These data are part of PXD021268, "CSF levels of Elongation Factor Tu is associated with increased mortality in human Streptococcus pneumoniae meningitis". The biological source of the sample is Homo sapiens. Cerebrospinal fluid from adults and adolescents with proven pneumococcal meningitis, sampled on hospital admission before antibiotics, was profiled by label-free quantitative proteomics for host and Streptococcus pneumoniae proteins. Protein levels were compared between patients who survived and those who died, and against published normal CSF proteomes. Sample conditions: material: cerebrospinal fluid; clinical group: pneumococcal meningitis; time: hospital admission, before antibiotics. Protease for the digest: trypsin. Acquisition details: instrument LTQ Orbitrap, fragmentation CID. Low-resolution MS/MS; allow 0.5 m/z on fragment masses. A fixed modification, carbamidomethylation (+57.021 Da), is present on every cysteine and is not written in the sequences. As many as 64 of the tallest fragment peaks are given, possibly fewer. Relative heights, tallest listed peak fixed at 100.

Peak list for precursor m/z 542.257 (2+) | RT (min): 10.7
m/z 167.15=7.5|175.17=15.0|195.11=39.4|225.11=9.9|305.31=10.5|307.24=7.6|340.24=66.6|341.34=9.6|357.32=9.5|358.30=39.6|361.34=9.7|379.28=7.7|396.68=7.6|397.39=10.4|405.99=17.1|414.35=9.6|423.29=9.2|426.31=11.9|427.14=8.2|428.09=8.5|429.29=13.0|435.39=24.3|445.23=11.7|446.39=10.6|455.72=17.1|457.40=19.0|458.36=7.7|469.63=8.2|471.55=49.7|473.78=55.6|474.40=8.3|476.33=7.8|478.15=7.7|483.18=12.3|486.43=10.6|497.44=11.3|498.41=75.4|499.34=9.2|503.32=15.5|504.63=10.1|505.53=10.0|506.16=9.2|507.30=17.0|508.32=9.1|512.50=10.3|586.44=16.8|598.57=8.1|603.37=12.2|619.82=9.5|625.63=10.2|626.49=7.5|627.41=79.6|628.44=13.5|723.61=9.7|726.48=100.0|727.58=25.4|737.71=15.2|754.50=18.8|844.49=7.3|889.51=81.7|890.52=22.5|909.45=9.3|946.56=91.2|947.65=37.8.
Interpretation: HGYVEHSVR
Chance of being right: 99%
Molecular formula: C47H70N16O14
Cleavages seen: 7 of 8
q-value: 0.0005
Observed mass: 1082.499 Da
Specificity: one end was not made by the enzyme
Assigned peaks: 726.48: y6 | 946.56: y8 | 889.51: y7 | 627.41: y5 | 498.41: y4 | 340.24: b3-H2O | 473.78: y8²⁺ | 358.30: b3 | 195.11: b2 | 947.65: y8 13C | 727.58: y6 13C | 890.52: y7 13C | 457.40: b4 | 586.44: b5 | 175.17: y1 | 628.44: y5 13C | 429.29: a4 | 361.34: y3 | 909.45: b8 | 499.34: y4 13C | 458.36: b4 13C | 167.15: a2